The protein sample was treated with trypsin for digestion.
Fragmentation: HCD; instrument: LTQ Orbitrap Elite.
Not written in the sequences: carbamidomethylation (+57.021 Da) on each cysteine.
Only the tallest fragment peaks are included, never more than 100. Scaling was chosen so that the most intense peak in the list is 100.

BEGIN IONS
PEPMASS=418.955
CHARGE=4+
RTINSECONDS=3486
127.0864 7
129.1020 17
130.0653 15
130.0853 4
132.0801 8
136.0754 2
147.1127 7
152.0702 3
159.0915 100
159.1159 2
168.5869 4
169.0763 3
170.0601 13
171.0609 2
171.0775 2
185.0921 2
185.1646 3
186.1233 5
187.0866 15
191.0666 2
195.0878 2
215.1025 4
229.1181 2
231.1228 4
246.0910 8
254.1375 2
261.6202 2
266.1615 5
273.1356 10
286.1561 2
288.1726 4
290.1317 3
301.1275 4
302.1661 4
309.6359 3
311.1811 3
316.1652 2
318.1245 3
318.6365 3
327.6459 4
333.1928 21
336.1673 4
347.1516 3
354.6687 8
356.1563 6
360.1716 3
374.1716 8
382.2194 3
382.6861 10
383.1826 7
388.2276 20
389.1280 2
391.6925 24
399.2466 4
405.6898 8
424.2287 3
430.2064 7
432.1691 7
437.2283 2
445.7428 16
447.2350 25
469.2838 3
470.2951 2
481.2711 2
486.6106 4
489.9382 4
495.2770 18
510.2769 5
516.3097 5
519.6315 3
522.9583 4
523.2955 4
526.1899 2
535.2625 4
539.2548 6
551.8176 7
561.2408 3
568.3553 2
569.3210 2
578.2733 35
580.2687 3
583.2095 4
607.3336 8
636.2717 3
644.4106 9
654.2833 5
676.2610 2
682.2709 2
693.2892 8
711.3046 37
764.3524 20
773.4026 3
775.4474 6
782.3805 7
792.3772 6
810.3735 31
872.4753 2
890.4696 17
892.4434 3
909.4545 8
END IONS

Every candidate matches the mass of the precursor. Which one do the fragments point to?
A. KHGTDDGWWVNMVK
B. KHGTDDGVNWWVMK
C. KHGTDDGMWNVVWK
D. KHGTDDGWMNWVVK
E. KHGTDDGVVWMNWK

The answer is KHGTDDGVVWMNWK, option E. Matched b and y ions: 8 for A, 10 for B, 9 for C, 8 for D and 15 for E.

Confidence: 99%
Annotation: y1-H2O at 129.1020, y1-NH3 at 130.0853, y1 at 147.1127, imm W at 159.0915, internal HG at 195.0878, internal MN at 246.0910, b5-NH3++ at 261.6202, b2 at 266.1615, internal NW-CO at 273.1356, internal VW at 286.1561, internal WM-CO at 290.1317, internal NW at 301.1275, y2-NH3 at 316.1652, internal WM at 318.1245, b6-H2O++ at 318.6365, b6++ at 327.6459, y2 at 333.1928, b7-H2O++ at 347.1516, b7++ at 356.1563, y5-NH3++ at 374.1716, y5++ at 382.6861, internal GTDD at 389.1280, b8++ at 405.6898, b4 at 424.2287, y3-NH3 at 430.2064, internal WMN at 432.1691, y3 at 447.2350, b5 at 539.2548, y4 at 578.2733, b6-H2O at 636.2717, b6 at 654.2833, b7-H2O at 693.2892, b7 at 711.3046, y5 at 764.3524, a8 at 782.3805, b8 at 810.3735